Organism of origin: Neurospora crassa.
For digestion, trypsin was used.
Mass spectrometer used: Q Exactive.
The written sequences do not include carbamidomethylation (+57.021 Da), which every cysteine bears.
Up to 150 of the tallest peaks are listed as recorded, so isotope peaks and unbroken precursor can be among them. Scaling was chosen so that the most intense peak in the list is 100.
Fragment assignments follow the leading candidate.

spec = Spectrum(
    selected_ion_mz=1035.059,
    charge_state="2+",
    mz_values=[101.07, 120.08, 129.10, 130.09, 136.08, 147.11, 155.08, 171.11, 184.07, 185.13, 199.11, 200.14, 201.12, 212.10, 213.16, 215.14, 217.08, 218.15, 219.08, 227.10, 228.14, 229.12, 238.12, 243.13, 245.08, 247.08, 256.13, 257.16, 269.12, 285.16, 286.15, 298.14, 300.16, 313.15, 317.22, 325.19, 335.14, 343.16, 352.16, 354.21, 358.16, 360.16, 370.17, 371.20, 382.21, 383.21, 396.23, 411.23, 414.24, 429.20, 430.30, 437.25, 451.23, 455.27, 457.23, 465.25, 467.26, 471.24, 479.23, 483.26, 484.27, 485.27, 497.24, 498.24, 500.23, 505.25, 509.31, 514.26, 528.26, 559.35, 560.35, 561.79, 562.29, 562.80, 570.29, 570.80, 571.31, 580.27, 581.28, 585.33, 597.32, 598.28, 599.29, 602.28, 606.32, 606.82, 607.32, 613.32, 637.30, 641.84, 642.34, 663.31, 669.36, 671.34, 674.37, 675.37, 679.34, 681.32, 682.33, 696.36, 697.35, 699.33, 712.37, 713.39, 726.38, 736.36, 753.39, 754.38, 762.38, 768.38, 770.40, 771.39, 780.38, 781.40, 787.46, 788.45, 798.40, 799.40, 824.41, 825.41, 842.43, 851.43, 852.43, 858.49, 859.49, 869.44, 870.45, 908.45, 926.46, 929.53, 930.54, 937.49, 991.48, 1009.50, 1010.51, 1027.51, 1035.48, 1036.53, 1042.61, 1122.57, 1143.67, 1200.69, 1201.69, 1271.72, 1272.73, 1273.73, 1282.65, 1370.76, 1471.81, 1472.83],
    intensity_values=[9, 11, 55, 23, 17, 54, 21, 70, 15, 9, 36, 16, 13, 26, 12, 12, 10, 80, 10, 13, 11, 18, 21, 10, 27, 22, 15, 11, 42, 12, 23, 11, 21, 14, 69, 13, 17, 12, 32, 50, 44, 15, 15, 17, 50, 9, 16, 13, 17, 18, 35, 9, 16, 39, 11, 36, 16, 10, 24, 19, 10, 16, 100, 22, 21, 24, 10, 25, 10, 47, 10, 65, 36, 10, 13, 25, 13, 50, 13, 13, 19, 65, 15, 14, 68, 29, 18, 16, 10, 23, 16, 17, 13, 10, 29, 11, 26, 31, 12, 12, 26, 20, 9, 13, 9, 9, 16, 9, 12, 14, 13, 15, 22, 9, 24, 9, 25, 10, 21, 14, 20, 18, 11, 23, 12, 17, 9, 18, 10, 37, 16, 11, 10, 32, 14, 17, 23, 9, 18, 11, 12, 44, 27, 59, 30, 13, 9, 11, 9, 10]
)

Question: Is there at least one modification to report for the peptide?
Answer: No, none.

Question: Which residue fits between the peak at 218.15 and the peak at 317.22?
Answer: They sit 99.07 apart, and that matches valine (V) (residue mass 99.07).

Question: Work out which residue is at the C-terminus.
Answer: The residue is lysine (K).

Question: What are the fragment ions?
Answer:
m/z 147.11: y_1
m/z 218.15: y_2
m/z 317.22: y_3
m/z 430.30: y_4
m/z 559.35: y_5
m/z 674.37: y_6
m/z 787.46: y_7
m/z 858.49: y_8
m/z 929.53: y_9
m/z 1042.61: y_10
m/z 1143.67: y_11
m/z 1200.69: y_12
m/z 1271.72: y_13
m/z 199.11: b_2
m/z 256.13: b_3
m/z 313.15: b_4
m/z 370.17: b_5
m/z 483.26: b_6
m/z 598.28: b_7
m/z 699.33: b_8
m/z 798.40: b_9
m/z 869.44: b_10
m/z 926.46: b_11
m/z 1027.51: b_12
m/z 129.10: y_1-H2O
m/z 130.09: y_1-NH3
m/z 200.14: y_2-H2O
m/z 201.12: y_2-NH3
m/z 238.12: b_3-H2O
m/z 352.16: b_5-H2O
m/z 465.25: b_6-H2O
m/z 580.27: b_7-H2O
m/z 681.32: b_8-H2O
m/z 780.38: b_9-H2O
m/z 851.43: b_10-H2O
m/z 908.45: b_11-H2O
m/z 1009.50: b_12-H2O
m/z 1122.57: b_13-H2O
m/z 171.11: a_2
m/z 228.14: a_3
m/z 285.16: a_4
m/z 455.27: a_6
m/z 570.29: a_7
m/z 671.34: a_8
m/z 770.40: a_9
m/z 155.08: int. PG
m/z 185.13: int. IA
m/z 212.10: int. PGG
m/z 213.16: int. IV
m/z 215.14: int. TI
m/z 217.08: int. DT
m/z 229.12: int. LD
m/z 243.13: int. EI
m/z 245.08: int. DE
m/z 269.12: int. PGGG
m/z 300.16: int. ALD
m/z 343.16: int. GGLD
m/z 358.16: int. LDE
m/z 371.20: int. AALD
m/z 382.21: int. PGGGL
m/z 429.20: int. ALDE
m/z 457.23: int. DEIV
m/z 471.24: int. LDEI
m/z 497.24: int. PGGGLD
m/z 383.21: int. PGGGL iso1
m/z 498.24: int. PGGGLD iso1
m/z 560.35: y_5 iso1
m/z 581.28: b_7-H2O iso1
m/z 675.37: y_6 iso1
m/z 682.33: b_8-H2O iso1
m/z 799.40: b_9 iso1
m/z 852.43: b_10-H2O iso1
m/z 859.49: y_8 iso1
m/z 870.45: b_10 iso1
m/z 930.54: y_9 iso1
m/z 1010.51: b_12-H2O iso1
m/z 1201.69: y_12 iso1
m/z 1272.73: y_13 iso1
m/z 1273.73: y_13 iso2

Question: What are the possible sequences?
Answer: TPGGGLDTVAGTIAALDEIVAK 0.98

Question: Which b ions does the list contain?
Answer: b2, b3, b4, b5, b6, b7, b8, b9, b10, b11 and b12.